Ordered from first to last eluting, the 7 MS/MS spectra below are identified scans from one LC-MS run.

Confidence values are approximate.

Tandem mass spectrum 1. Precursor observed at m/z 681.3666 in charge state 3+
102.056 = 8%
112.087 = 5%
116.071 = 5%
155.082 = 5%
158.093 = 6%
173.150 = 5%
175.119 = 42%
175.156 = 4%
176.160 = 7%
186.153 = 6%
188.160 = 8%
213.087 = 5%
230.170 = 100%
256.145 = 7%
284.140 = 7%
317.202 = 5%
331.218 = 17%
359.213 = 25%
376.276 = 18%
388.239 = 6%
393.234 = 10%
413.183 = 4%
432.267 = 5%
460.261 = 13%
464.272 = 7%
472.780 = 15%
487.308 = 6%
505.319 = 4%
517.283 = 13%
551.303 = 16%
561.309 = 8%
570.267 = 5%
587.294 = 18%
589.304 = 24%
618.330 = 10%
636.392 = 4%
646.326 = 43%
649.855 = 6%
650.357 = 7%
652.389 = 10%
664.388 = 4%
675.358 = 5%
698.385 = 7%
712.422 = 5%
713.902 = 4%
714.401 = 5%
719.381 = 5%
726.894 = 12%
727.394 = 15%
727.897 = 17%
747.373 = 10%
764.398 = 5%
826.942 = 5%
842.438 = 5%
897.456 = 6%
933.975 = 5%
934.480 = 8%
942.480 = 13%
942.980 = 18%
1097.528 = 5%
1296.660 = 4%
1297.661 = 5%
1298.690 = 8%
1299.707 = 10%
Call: (tmt)-ETEGPPGAEK(tmt)PWER at M+1
Probability: 0.99
Competing matches: none
PTMs: a TMT 6/10/11-plex tag on the N-terminus and a TMT 6/10/11-plex tag on K10
Theoretical neutral mass: 2040.0682 Da
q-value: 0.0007
Taxon: Mus musculus
Order taken from the database: P6-G7, A8-E9, P11-E13
Fragment assignments: 175.119 = y1, 587.294 = y4, 472.780 = y5++, 649.855 = y9++, 698.385 = y10++, 726.894 = y11++, 359.213 = b1, 460.261 = b2, 589.304 = b3, 646.326 = b4, 897.456 = b7, 1097.528 = b9, 727.897 = b10++, 158.093 = y1-NH3, 570.267 = y4-NH3, 464.272 = y5-NH3++, 719.381 = b10-NH3++, 331.218 = a1, 432.267 = a2, 561.309 = a3, 618.330 = a4, 675.358 = precursor-NH3+++, 155.082 = GP internal, 256.145 = PW-CO internal, 284.140 = PW internal, 413.183 = PWE internal, 487.308 = EK(tmt) internal, 712.422 = PGAEK(tmt) internal, 102.056 = E immonium, 112.087 = R-NH3 immonium, 230.170 = cleaved tag, 650.357 = y9++ iso1, 727.394 = y11++ iso1

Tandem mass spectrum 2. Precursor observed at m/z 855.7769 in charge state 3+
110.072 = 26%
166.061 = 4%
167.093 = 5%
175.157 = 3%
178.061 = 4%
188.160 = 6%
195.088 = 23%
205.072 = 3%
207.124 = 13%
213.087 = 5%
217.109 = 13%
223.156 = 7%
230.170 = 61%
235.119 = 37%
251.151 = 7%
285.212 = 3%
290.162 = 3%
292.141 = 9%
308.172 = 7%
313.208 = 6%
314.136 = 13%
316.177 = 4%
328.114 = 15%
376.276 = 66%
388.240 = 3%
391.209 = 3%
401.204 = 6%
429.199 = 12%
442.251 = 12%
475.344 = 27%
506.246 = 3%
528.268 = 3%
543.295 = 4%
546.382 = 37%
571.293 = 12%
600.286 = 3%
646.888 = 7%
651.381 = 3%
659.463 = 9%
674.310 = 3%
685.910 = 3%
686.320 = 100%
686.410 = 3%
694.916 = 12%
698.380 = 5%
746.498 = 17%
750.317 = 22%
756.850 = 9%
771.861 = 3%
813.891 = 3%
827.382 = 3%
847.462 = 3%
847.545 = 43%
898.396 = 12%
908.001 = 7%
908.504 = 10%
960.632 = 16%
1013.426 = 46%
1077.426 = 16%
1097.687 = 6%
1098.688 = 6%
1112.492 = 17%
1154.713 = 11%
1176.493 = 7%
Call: (tmt)-M(ox)EEDPDDVPHGHITSLAVK(tmt) at M+1
Probability: 0.99
Competing matches: none
PTMs: a TMT 6/10/11-plex tag on the N-terminus, oxidation on M1 and a TMT 6/10/11-plex tag on K19
Theoretical neutral mass: 2563.2994 Da
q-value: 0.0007
Order taken from the database: M1-E2, E3-D4, P5-D7, P9-H10
Fragment assignments: 376.276 = y1, 475.344 = y2, 546.382 = y3, 659.463 = y4, 746.498 = y5, 847.545 = y6, 960.632 = y7, 1097.687 = y8, 1154.713 = y9, 694.916 = y11++, 908.001 = y15++, 506.246 = b2, 750.317 = b4, 1077.426 = b7, 1176.493 = b8, 685.910 = y11-H2O++, 442.251 = b2-CH4SO, 571.293 = b3-CH4SO, 686.320 = b4-CH4SO, 898.396 = b6-CH4SO, 1013.426 = b7-CH4SO, 1112.492 = b8-CH4SO, 292.141 = PHG internal, 308.172 = GHI internal, 328.114 = DPD internal, 391.209 = VPHG internal, 429.199 = PHGH internal, 110.072 = H immonium, 230.170 = cleaved tag, 686.410 = y11-H2O++ iso1, 908.504 = y15++ iso1, 1098.688 = y8 iso1

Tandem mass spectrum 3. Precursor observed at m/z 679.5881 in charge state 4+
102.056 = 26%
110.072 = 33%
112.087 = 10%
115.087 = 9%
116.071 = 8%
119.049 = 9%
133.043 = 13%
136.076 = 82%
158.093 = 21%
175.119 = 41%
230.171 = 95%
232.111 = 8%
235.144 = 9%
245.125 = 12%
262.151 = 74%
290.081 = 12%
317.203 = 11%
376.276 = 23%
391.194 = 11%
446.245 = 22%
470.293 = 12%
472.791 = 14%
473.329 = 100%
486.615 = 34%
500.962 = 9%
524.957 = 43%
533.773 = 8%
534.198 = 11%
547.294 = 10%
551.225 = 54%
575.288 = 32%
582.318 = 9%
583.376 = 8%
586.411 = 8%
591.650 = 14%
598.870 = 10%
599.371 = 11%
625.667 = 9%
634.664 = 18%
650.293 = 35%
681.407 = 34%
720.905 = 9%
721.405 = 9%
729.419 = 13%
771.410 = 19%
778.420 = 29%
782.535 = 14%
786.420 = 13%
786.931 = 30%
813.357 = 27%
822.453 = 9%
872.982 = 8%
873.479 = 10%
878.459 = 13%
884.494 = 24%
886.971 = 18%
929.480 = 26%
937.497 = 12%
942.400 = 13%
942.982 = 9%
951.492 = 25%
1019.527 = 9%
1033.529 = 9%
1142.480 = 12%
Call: (tmt)-RTLTVSGLREDDAEEYVC(cam)ESR at M+1
Probability: 0.99
Competing matches: none
PTMs: a TMT 6/10/11-plex tag on the N-terminus and carbamidomethylation on C18
Theoretical neutral mass: 2713.3180 Da
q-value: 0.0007
Taxon: Mus musculus
Order taken from the database: R1-G7, L8-D11
Fragment assignments: 175.119 = y1, 262.151 = y2, 391.194 = y3, 551.225 = y4, 650.293 = y5, 813.357 = y6, 942.400 = y7, 1142.480 = y9, 472.791 = b7++, 729.419 = b11++, 486.615 = b11+++, 786.931 = b12++, 524.957 = b12+++, 822.453 = b13++, 886.971 = b14++, 591.650 = b14+++, 951.492 = b15++, 634.664 = b15+++, 158.093 = y1-NH3, 245.125 = y2-NH3, 534.198 = y4-NH3, 470.293 = b2-NH3, 583.376 = b3-NH3, 598.870 = b9-NH3++, 720.905 = b11-NH3++, 778.420 = b12-NH3++, 878.459 = b14-NH3++, 942.982 = b15-NH3++, 290.081 = C(cam)E internal, 102.056 = E immonium, 112.087 = R-NH3 immonium, 133.043 = C(cam) immonium, 136.076 = Y immonium, 230.171 = cleaved tag, 599.371 = b9-NH3++ iso1, 721.405 = b11-NH3++ iso1

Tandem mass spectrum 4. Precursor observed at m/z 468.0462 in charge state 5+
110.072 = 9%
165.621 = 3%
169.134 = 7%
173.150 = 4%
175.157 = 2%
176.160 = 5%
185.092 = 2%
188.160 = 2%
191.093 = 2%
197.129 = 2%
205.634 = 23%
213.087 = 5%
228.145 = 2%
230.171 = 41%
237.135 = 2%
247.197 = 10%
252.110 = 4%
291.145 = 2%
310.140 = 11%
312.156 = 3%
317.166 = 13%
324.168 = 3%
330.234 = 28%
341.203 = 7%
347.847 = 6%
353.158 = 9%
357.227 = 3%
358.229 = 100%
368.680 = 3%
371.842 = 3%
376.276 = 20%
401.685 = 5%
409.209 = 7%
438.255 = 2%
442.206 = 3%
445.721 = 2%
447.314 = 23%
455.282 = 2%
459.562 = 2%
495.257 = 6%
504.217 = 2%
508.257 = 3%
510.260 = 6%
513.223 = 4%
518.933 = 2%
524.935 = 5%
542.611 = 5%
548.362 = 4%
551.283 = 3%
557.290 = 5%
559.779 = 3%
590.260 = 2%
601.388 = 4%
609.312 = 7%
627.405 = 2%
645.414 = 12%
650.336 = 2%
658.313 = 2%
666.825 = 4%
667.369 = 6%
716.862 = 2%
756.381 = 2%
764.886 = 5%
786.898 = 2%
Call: (tmt)-QPPDPPVDVEVHNPTAK(tmt) with a calcium ion in place of two protons (+37.947 Da); the site is not settled
Probability: 0.90
Competing matches: none
Taxon: Mus musculus
Fragment assignments: 376.276 = y1, 447.314 = y2, 548.362 = y3, 645.414 = y4, 459.562 = y10+++, 786.898 = y12++, 524.935 = y12+++, 557.290 = y13+++, 358.229 = b1, 455.282 = b2, 667.369 = b4, 627.405 = y4-H2O, 438.255 = b2-NH3, 650.336 = b4-NH3, 330.234 = a1, 169.134 = PV-CO internal, 185.092 = PD-CO internal, 197.129 = PV internal, 213.087 = PD internal, 237.135 = VH internal, 252.110 = HN internal, 310.140 = PPD internal, 312.156 = PVD internal, 409.209 = DPPV internal, 110.072 = H immonium, 230.171 = cleaved tag

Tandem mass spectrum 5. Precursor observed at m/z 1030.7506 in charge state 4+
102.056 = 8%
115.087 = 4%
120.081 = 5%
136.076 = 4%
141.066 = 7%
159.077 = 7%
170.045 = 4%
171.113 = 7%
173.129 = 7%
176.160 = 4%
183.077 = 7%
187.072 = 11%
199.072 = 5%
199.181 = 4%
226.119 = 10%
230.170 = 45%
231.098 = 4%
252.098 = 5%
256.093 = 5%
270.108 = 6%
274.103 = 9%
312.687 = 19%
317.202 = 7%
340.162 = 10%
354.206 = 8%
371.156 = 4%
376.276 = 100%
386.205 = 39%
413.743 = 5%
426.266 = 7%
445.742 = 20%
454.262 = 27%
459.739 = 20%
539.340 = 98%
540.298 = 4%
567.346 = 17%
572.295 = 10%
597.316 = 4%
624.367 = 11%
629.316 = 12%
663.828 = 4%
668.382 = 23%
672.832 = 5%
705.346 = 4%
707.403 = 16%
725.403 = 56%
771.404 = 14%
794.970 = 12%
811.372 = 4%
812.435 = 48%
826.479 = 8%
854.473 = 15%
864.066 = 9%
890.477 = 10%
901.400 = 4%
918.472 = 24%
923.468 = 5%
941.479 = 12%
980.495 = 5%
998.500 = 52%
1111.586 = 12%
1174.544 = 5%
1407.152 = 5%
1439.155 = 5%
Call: (tmt)-SHLGM(ox)FPQNSTSEANRDTETGTEASILGESGEYK(tmt) at M+2
Probability: 0.98
Competing matches: none
PTMs: a TMT 6/10/11-plex tag on the N-terminus, oxidation on M5 and a TMT 6/10/11-plex tag on K34
Theoretical neutral mass: 4116.9588 Da
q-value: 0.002
Taxon: Mus musculus
Order taken from the database: P7-Q8, T11-E19, T20-I26
Fragment assignments: 376.276 = y1, 539.340 = y2, 668.382 = y3, 725.403 = y4, 812.435 = y5, 941.479 = y6, 998.500 = y7, 1111.586 = y8, 317.202 = b1, 454.262 = b2, 567.346 = b3, 624.367 = b4, 312.687 = b4++, 771.404 = b5, 386.205 = b5++, 918.472 = b6, 459.739 = b6++, 572.295 = b8++, 629.316 = b9++, 672.832 = b10++, 1174.544 = b19++, 923.468 = y6-H2O, 980.495 = y7-H2O, 707.403 = b5-CH4SO, 854.473 = b6-CH4SO, 663.828 = b10-H2O++, 1439.155 = b25-NH3++, 426.266 = a2, 890.477 = a6, 141.066 = TG-H2O internal, 159.077 = TG internal, 171.113 = LG internal, 187.072 = GE internal, 226.119 = PQ internal, 231.098 = TE internal, 256.093 = GES-H2O internal, 274.103 = GES internal, 340.162 = PQN internal, 102.056 = E immonium, 120.081 = F immonium, 136.076 = Y immonium, 230.170 = cleaved tag

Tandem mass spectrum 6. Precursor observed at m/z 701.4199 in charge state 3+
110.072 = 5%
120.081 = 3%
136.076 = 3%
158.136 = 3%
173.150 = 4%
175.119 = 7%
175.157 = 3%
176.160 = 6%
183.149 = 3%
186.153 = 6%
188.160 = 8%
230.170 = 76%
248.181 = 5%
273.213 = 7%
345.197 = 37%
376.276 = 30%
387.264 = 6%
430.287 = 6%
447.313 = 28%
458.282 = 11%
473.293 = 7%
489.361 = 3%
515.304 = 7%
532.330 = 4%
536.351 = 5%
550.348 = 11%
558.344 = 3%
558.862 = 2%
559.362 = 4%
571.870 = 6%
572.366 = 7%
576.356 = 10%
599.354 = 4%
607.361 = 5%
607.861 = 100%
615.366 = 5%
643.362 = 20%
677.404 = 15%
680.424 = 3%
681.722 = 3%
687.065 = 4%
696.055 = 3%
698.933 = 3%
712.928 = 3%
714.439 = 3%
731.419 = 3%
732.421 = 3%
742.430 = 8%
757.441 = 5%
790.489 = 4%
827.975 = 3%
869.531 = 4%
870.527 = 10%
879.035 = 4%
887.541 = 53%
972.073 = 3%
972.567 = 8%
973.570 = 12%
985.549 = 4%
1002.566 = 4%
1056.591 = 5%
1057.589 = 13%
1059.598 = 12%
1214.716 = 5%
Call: (tmt)-DLGQVK(tmt)DPLTEAK(tmt) at M+1
Probability: 0.99
Competing matches: none
PTMs: a TMT 6/10/11-plex tag on the N-terminus, a TMT 6/10/11-plex tag on K6 and a TMT 6/10/11-plex tag on K13
Theoretical neutral mass: 2100.2399 Da
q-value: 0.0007
Taxon: Mus musculus
Order taken from the database: none
Fragment assignments: 376.276 = y1, 447.313 = y2, 576.356 = y3, 677.404 = y4, 790.489 = y5, 887.541 = y6, 1002.566 = y7, 879.035 = y12++, 345.197 = b1, 458.282 = b2, 515.304 = b3, 643.362 = b4, 742.430 = b5, 550.348 = b6++, 1214.716 = b7, 607.861 = b7++, 712.928 = b9++, 827.975 = b11++, 558.344 = y3-H2O, 869.531 = y6-H2O, 985.549 = y7-NH3, 599.354 = b7-NH3++, 430.287 = a2, 615.366 = a4, 714.439 = a5, 473.293 = K(tmt)D internal, 230.170 = cleaved tag, 870.527 = y6-H2O iso1

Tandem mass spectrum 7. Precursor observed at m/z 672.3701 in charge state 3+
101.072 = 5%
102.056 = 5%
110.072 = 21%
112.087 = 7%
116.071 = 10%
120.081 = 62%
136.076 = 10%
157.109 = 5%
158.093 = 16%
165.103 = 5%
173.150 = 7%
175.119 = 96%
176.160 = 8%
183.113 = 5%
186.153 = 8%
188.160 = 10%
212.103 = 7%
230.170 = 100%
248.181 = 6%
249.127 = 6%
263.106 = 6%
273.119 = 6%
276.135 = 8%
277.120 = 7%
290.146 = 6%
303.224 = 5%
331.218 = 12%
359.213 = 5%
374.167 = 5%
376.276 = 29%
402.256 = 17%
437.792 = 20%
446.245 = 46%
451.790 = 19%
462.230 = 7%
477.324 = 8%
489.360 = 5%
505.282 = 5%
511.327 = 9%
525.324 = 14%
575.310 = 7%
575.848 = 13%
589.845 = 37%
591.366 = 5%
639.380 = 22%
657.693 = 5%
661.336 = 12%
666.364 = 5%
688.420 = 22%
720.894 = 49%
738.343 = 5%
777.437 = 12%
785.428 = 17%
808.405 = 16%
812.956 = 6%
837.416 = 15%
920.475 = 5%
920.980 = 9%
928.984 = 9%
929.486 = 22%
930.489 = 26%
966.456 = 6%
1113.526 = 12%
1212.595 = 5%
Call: (tmt)-TDK(tmt)VFEVM(diox)LATDR
Probability: 0.90
Competing matches: none
PTMs: a TMT 6/10/11-plex tag on the N-terminus, a TMT 6/10/11-plex tag on K3 and dioxidation on M8
Theoretical neutral mass: 2014.0811 Da
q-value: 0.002
Taxon: Mus musculus
Order taken from the database: none
Fragment assignments: 175.119 = y1, 290.146 = y2, 462.230 = y4, 575.310 = y5, 738.343 = y6, 837.416 = y7, 966.456 = y8, 1113.526 = y9, 1212.595 = y10, 785.428 = y11++, 331.218 = b1, 446.245 = b2, 402.256 = b3++, 451.790 = b4++, 525.324 = b5++, 589.845 = b6++, 639.380 = b7++, 720.894 = b8++, 777.437 = b9++, 812.956 = b10++, 157.109 = y1-H2O, 158.093 = y1-NH3, 273.119 = y2-NH3, 374.167 = y3-NH3, 303.224 = a1, 666.364 = precursor-H2O+++, 263.106 = VM(diox) internal, 277.120 = FE internal, 102.056 = E immonium, 112.087 = R-NH3 immonium, 120.081 = F immonium, 230.170 = cleaved tag

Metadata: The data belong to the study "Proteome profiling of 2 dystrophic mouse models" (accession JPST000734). Taxonomy: Mus musculus. The sample: strain: C57BL/6 background; material: tibialis anterior muscle; health: mixed: healthy and Duchenne muscular dystrophy models; time: 16 weeks of age; multiplexed genotypes: wild type, mdx, mdx52 (3 mice each); fraction: IEF fraction 48. Digestion was done with trypsin. Precursors were fragmented using HCD; instrument: Q Exactive.